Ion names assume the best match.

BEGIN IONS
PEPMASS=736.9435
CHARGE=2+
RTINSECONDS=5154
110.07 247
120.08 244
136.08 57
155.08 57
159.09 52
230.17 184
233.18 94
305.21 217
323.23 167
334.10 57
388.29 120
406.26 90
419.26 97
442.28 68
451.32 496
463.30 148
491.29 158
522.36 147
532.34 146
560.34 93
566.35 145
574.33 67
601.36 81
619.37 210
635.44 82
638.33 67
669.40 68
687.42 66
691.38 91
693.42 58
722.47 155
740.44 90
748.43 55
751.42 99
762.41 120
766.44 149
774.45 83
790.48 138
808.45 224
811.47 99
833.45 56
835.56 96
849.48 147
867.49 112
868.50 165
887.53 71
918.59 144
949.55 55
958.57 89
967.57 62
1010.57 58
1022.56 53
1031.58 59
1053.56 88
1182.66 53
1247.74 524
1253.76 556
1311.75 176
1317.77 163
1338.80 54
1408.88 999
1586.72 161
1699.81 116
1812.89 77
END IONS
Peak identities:
- 159.09: Imm-W
- 305.21: cleaved tag
- 451.32: y1+
- 463.30: a1+
- 491.29: b1+
- 522.36: y2+
- 574.33: b2-CH4SO+
- 635.44: y3+
- 638.33: b2+
- 687.42: b3-CH4SO+
- 722.47: y4+
- 774.45: b4-CH4SO+
- 835.56: y5+
- 887.53: b5-CH4SO+
- 918.59: y6-CH4SO+
- 958.57: b6-CH4SO+
- 1022.56: b6+
Best match: (tmtpro)-WM(ox)LSLAK(tmtpro)
How sure: almost certain, 99%
Cleavages seen: 6 of 6
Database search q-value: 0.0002
Species: Rattus norvegicus

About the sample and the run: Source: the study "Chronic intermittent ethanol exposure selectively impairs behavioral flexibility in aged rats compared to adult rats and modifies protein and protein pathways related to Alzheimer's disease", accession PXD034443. The sample comes from Rattus norvegicus. Recorded for this sample: material: hippocampus; time: young adult (8 weeks old at start); tmt mix: ethanol gavage and water gavage rats; fraction: 6. Proteins were digested with trypsin. Instrument | Q Exactive HF.